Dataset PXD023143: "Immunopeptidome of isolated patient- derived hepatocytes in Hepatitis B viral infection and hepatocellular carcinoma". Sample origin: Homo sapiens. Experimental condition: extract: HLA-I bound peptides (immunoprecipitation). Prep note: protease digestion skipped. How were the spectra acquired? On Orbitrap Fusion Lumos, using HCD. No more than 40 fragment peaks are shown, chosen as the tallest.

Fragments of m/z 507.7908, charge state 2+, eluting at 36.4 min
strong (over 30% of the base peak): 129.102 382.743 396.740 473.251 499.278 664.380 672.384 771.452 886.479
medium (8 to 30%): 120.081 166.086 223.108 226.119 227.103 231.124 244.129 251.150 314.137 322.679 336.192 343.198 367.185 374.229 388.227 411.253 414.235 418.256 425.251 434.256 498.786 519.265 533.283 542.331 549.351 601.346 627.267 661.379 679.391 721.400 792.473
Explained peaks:
* 166.086 = y1 +F
* 223.108 = y2 +G
* 336.192 = y3 +L
* 473.251 = y4 +H
* 601.346 = y5 +K
* 672.384 = y6 +A
* 771.452 = y7 +V
* 886.479 = y8 +D
* 244.129 = b2 +KD
* 343.198 = b3 +V
* 414.235 = b4 +A
* 542.331 = b5 +K
* 679.391 = b6 +H
* 792.473 = b7 +L
* 396.740 = b7++
* 425.251 = b8++ +G
* 226.119 = b2-H2O
* 227.103 = b2-NH3
* 661.379 = b6-H2O
* 388.227 = b7-NH3++
* 498.786 = prec-H2O++
* 499.278 = prec-NH3++
* 251.150 = internal-HL
* 120.081 = imm(F)
Peptide call: KDVAKHLGF (prob. 99%)
Modified residues: none; Calculated mass: 1013.5658 Da; Share of listed intensity explained: 67%; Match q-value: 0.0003; Source protein: Ketohexokinase (KHK, P50053); Residues: 193-201; Neutral mass: 1013.567 Da